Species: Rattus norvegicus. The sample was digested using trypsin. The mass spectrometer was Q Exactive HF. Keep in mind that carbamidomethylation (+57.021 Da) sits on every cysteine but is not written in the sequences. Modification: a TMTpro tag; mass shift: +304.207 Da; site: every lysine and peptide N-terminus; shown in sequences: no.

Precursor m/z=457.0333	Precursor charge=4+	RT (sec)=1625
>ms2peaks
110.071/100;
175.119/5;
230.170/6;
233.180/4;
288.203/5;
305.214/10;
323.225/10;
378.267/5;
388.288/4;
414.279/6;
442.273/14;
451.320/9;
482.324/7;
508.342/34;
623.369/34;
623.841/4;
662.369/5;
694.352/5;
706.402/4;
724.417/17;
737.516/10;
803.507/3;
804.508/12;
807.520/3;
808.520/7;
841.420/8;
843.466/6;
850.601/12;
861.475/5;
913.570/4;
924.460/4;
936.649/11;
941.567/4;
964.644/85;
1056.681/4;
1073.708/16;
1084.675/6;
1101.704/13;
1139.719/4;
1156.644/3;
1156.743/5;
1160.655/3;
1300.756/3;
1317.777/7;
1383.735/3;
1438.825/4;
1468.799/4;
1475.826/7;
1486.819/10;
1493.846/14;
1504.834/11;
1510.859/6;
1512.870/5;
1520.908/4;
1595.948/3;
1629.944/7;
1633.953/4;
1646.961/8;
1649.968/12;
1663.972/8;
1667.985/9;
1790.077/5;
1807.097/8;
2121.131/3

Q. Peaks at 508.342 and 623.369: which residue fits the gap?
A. The observed gap, 115.027, agrees with the residue mass of aspartate (D), 115.027.

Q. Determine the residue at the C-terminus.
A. K, lysine.

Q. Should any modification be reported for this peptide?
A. Negative.

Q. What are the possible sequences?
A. KLNHTDGK
Confidence: 99%
Lower-ranked matches: nothing close

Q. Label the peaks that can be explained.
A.
m/z 110.071: immonium H
m/z 964.644: b3
m/z 508.342: y2
m/z 623.369: y3
m/z 724.417: y4
m/z 1073.708: a4
m/z 1101.704: b4
m/z 850.601: b2
m/z 936.649: a3
m/z 737.516: b1
m/z 305.214: tag ion
m/z 451.320: y1
m/z 1317.777: b6
m/z 1084.675: b4-NH3
m/z 843.466: y5-H2O
m/z 861.475: y5
m/z 706.402: y4-H2O
m/z 1300.756: b6-NH3